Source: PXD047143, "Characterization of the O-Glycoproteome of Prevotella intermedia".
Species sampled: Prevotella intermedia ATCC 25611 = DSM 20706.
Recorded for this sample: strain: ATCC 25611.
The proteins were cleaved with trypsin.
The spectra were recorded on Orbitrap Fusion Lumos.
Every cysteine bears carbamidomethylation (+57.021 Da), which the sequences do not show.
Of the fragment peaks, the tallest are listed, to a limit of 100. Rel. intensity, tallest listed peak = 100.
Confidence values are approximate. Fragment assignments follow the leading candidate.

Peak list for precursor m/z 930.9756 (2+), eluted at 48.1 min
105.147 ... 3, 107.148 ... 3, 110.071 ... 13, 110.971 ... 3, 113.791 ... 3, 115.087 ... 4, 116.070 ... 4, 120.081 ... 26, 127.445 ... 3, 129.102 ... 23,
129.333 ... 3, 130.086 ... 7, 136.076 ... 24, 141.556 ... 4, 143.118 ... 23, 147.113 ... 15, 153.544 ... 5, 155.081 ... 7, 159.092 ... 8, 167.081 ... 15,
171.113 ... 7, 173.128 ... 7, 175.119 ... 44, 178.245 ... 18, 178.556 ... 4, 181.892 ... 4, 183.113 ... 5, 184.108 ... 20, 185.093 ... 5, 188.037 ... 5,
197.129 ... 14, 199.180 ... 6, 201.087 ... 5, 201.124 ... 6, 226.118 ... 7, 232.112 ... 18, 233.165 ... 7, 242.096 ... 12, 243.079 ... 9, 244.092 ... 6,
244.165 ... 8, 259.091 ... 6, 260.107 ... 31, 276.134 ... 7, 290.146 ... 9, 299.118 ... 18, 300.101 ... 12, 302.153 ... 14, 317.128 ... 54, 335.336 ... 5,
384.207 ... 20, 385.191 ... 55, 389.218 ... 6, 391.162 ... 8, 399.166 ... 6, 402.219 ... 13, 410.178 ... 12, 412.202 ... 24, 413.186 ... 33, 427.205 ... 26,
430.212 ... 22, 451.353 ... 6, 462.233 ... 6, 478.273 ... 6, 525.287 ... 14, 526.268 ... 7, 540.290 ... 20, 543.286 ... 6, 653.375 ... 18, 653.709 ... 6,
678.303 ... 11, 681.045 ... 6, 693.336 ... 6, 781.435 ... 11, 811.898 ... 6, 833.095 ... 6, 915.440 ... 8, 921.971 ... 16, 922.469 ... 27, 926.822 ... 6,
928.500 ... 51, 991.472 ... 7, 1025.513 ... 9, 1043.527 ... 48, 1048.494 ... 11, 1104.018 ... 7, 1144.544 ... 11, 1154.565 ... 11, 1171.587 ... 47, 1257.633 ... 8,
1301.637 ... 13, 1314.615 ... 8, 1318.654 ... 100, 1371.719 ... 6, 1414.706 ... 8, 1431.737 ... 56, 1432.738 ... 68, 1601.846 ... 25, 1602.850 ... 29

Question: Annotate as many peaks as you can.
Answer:
- 1318.654: y10
- 1432.738: y11 13C
- 1431.737: y11
- 317.128: b3
- 928.500: y7
- 1043.527: y8
- 1171.587: y9
- 175.119: y1
- 413.186: b4-NH3
- 260.107: b2
- 1602.850: y13 13C
- 922.469: p-NH3++
- 120.081: imm F
- 427.205: y3
- 1601.846: y13
- 412.202: b4-H2O
- 143.118: int(GI-CO)
- 430.212: b4
- 540.290: y4
- 299.118: b3-H2O
- 653.375: y5
- 232.112: a2
- 921.971: p-H2O++
- 525.287: b5-H2O
- 302.153: int(MGI)
- 110.071: imm H
- 1301.637: y10-NH3
- 402.219: a4
- 242.096: b2-H2O
- 410.178: y3-NH3
- 300.101: b3-NH3
- 1154.565: y9-NH3
- 781.435: y6
- 243.079: b2-NH3
- 290.146: y2
- 1025.513: y8-H2O
- 391.162: int(FQD)
- 915.440: b8-H2O
- 1414.706: y11-NH3
- 526.268: b5-NH3
- 276.134: int(FQ)
- 171.113: int(GI)
- 389.218: int(IFQ)
- 244.092: int(QD)

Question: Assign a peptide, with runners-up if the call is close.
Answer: QMGIIFQDFQLLHDR (very high, 99%)